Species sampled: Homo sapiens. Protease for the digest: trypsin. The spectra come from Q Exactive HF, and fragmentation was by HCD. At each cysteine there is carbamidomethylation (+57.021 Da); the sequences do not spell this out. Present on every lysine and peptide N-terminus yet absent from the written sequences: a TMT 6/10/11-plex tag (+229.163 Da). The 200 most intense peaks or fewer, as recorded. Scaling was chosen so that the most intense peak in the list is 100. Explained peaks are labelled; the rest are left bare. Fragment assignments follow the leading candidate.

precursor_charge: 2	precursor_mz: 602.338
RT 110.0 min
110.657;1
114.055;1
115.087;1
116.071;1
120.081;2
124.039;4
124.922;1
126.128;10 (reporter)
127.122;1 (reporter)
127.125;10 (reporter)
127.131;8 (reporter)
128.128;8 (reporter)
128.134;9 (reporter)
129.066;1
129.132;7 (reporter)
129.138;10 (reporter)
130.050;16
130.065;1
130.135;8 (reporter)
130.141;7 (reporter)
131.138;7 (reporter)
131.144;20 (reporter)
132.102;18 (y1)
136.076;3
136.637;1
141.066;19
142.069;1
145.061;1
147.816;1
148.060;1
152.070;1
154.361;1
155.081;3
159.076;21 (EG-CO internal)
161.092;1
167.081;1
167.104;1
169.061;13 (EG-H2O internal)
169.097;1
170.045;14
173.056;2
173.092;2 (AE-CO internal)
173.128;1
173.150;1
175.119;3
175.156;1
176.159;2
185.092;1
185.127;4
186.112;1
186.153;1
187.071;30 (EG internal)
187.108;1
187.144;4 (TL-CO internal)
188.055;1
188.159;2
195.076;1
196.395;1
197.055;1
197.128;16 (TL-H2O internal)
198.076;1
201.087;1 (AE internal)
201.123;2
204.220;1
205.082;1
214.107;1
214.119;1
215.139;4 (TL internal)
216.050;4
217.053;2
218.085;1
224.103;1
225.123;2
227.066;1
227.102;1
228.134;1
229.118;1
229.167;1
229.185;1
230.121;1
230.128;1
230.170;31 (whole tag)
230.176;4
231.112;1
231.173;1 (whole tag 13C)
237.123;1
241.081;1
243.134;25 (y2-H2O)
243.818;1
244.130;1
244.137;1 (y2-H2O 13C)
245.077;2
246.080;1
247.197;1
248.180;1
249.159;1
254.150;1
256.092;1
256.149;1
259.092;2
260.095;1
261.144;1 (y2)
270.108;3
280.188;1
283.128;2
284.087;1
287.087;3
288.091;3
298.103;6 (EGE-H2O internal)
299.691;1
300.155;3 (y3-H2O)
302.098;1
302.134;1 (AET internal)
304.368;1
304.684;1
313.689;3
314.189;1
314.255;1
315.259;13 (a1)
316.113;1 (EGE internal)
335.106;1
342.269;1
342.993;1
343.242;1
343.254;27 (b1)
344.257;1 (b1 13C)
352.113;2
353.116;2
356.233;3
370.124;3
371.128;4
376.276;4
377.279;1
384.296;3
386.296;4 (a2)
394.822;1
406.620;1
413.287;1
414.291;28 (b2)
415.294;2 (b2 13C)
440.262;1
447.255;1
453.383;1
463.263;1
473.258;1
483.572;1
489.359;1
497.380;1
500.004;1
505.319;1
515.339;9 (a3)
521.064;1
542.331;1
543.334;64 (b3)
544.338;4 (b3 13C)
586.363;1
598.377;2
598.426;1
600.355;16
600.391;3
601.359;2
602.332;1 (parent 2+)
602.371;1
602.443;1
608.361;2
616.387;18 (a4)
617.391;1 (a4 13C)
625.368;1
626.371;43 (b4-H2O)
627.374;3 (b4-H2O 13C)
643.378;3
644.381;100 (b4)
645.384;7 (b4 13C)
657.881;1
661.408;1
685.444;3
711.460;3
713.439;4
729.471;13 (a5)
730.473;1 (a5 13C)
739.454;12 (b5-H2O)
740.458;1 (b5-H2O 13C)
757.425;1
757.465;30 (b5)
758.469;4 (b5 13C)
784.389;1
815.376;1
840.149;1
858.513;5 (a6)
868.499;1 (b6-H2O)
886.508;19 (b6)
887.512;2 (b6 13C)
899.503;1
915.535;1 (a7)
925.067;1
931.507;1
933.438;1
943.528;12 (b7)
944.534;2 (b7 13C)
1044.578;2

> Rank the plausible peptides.
1) LAETLEGEL - 0.99